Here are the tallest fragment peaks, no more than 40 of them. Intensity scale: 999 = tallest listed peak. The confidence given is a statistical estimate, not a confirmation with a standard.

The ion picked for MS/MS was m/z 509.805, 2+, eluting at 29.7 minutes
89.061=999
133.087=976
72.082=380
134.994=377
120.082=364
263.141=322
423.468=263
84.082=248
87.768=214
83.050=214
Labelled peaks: 72.082 Imm-V | 263.141 b2
Suggested sequence: VYVAQLVAR
Assignment confidence: toss-up

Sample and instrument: Taxonomy: Homo sapiens. Sample details: strain: HEK293T; material: mitochondrial lysate pull-down; treatment: bait: TRAP1 E115A/R402A (low ATPase). For digestion, trypsin was used. Recorded with HCD fragmentation (instrument: Q Exactive).